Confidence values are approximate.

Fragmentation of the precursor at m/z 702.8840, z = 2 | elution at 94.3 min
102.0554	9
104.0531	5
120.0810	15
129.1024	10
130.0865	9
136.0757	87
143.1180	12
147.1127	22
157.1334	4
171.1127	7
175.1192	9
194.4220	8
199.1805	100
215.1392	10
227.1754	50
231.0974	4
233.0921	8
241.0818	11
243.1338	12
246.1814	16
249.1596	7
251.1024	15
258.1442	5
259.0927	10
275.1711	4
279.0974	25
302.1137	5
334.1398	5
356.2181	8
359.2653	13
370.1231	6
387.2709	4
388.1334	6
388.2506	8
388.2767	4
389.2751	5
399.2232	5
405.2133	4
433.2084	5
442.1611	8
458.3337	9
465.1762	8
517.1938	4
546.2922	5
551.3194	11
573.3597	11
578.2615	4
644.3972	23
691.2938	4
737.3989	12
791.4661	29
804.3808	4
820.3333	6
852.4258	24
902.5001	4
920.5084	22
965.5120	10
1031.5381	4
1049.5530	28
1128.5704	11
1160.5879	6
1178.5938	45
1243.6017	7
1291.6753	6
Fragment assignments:
147.1127  y1 +K
246.1814  y2 +V
359.2653  y3 +I
458.3337  y4 +V
573.3597  y5 +D
644.3972  y6 +A
791.4661  y7 +F
920.5084  y8 +E
1049.5530  y9 +Q[+0.9840]
1178.5938  y10 +E
1291.6753  y11 +L
227.1754  b2 +LL
356.2181  b3 +E
129.1024  y1-H2O
130.0865  y1-NH3
902.5001  y8-H2O
1031.5381  y9-H2O
1160.5879  y10-H2O
199.1805  a2
215.1392  int LE-CO
231.0974  int EQ[+0.9840]-CO
241.0818  int EQ[+0.9840]-H2O
243.1338  int LE
259.0927  int EQ[+0.9840]
334.1398  int FAD
370.1231  int EQ[+0.9840]E-H2O
388.1334  int EQ[+0.9840]E
399.2232  int ADVI
433.2084  int FADV
102.0554  imm(E)
120.0810  imm(F)
Peptide: LLEQ[+0.9840]EFADVIVK
Est. probability: 99%
Modified residues: deamidation on Q4
Monoisotopic mass: 1403.7548 Da
Precursor error: -1.0 ppm
Bond coverage: 11 of 11

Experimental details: Sample: Homo sapiens. Conditions of this sample: material: saliva; clinical group: healthy; fraction: 2. The digesting enzyme was trypsin. Method used for fragmentation: HCD.